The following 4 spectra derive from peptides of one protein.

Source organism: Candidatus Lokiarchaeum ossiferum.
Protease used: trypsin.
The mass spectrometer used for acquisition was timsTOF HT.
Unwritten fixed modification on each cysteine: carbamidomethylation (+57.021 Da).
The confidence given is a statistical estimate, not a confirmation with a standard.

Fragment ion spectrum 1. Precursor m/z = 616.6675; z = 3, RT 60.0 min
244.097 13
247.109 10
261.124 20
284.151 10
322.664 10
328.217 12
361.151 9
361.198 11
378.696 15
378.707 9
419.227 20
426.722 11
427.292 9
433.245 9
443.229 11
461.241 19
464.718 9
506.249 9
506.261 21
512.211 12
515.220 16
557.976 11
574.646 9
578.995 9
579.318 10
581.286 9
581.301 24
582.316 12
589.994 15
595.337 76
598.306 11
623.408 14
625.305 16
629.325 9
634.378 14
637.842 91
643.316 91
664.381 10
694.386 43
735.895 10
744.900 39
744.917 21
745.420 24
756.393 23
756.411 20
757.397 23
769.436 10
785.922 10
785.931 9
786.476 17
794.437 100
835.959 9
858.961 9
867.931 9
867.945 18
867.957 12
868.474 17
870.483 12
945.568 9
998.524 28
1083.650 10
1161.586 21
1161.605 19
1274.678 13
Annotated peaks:
419.227 y(4)
506.261 y(5) +S
643.316 y(6) +H
756.393 y(7) +I
378.707 y(7)²⁺
998.524 y(9) +EL
1161.586 y(10) +Y
581.301 y(10)²⁺
1274.678 y(11) +L
637.842 y(11)²⁺
694.386 y(12)²⁺ +L
744.900 y(13)²⁺ +T
794.437 y(14)²⁺ +V
867.957 y(15)²⁺ +M[Oxidation]
261.124 b(2) +IM[Oxidation]
461.241 b(4) +VT
625.305 y(6)-H2O
629.325 y(11)-NH3²⁺
735.895 y(13)-H2O²⁺
785.931 y(14)-NH3²⁺
835.959 y(15)-CH4SO²⁺
858.961 y(15)-H2O²⁺
443.229 b(4)-H2O
623.408 b(6)-CH4SO
786.476 b(7)-CH4SO
433.245 a(4)
595.337 precursor-CH4SO³⁺
247.109 int M[Oxidation]V
427.292 int VTLL
Possible peptides:
#1 IM[Oxidation]VTLLYELIHSGNTK: 99%

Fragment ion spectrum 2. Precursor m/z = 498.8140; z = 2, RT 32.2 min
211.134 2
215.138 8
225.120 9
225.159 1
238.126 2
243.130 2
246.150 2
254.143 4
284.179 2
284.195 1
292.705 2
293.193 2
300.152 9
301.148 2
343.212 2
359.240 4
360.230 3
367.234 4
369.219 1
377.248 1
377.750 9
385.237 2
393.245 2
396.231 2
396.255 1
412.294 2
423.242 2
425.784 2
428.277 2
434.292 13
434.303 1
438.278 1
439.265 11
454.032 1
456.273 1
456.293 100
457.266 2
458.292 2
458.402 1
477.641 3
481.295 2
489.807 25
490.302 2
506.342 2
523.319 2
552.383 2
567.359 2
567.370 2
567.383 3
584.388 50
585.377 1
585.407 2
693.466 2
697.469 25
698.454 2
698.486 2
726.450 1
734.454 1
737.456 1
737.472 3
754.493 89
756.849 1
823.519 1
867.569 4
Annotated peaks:
359.240 y(3) +LAR
456.293 y(4) +P
584.388 y(5) +K
697.469 y(6) +L
754.493 y(7) +G
377.750 y(7)²⁺
867.569 y(8) +L
434.292 y(8)²⁺
243.130 b(2) +EL
300.152 b(3) +G
439.265 y(4)-NH3
567.359 y(5)-NH3
737.472 y(7)-NH3
425.784 y(8)-NH3²⁺
523.319 b(5)-H2O
367.234 b(7)-H2O²⁺
215.138 a(2)
489.807 precursor-H2O²⁺
490.302 precursor-NH3²⁺
284.195 int LGL
412.294 int LGLK
Possible peptides:
#1 ELGLKPLAR: 99%

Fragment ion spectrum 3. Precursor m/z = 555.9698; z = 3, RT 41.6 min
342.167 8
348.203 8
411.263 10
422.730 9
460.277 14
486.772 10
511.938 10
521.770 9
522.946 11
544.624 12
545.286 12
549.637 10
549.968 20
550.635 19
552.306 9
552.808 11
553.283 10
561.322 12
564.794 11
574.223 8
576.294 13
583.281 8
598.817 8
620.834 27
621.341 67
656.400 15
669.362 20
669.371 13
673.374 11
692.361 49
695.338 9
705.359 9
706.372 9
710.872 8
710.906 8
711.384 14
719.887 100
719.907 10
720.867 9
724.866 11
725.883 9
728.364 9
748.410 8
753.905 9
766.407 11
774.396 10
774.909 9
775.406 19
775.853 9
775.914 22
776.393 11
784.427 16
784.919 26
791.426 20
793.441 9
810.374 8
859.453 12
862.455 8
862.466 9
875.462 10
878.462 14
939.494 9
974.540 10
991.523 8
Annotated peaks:
460.277 y(4)
561.322 y(5) +T
692.361 y(6) +M
791.426 y(7) +V
862.466 y(8) +A
552.306 y(11)²⁺ +LGA
620.834 y(12)²⁺ +H
669.362 y(13)²⁺ +P
719.887 y(14)²⁺ +T
522.946 y(15)³⁺ +Q
875.462 b(9)
974.540 b(10) +V
553.283 b(11)²⁺ +M
774.396 y(7)-NH3
422.730 y(8)-H2O²⁺
710.872 y(14)-H2O²⁺
711.384 y(14)-NH3²⁺
774.909 y(15)-H2O²⁺
775.406 y(15)-NH3²⁺
545.286 b(5)-H2O
695.338 b(14)-NH3²⁺
549.968 precursor-H2O³⁺
348.203 int PHL
552.808 y(11)²⁺ iso1
775.914 y(15)-NH3²⁺ iso1
Possible peptides:
#1 VQTPHLGAAVMTEAIK: 99%

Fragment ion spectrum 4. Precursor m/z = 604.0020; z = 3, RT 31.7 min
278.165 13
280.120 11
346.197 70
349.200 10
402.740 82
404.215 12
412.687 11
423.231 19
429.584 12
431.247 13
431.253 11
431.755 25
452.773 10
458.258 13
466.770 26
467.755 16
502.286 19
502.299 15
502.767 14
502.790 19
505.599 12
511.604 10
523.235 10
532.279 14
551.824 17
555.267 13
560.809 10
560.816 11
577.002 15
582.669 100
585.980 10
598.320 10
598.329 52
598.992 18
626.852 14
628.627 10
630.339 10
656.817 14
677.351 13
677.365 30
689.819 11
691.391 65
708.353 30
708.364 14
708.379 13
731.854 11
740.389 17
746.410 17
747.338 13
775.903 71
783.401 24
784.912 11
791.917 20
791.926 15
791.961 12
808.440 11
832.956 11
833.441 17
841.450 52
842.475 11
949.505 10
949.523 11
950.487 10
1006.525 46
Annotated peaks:
708.364 y(6)
404.215 y(7)²⁺ +V
949.505 y(9) +AA
1006.525 y(10) +G
677.365 y(13)²⁺ +PHL
791.917 y(15)²⁺ +QT
841.450 y(16)²⁺ +V
691.391 b(6)
346.197 b(6)²⁺
402.740 b(7)²⁺ +L
431.253 b(8)²⁺ +G
466.770 b(9)²⁺ +A
502.286 b(10)²⁺ +A
551.824 b(11)²⁺ +V
740.389 b(14)²⁺ +M[Oxidation]TE
775.903 b(15)²⁺ +A
783.401 y(15)-NH3²⁺
458.258 b(9)-NH3²⁺
582.669 precursor-CH4SO³⁺
598.329 precursor-NH3³⁺
502.790 b(10)²⁺ iso1
Possible peptides:
#1 KVQTPHLGAAVM[Oxidation]TEAIK: 99%

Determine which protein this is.
3-ketoacyl-CoA thiolase (NEF87_001581, A0ABY6HP46).

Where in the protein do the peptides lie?
KVQTPHLGAAVMTEAIK (92-108), VQTPHLGAAVMTEAIK (93-108), ELGLKPLAR (352-360), IMVTLLYELIHSGNTK (443-458).

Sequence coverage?
Sequence coverage is 9% (42 of 478 residues).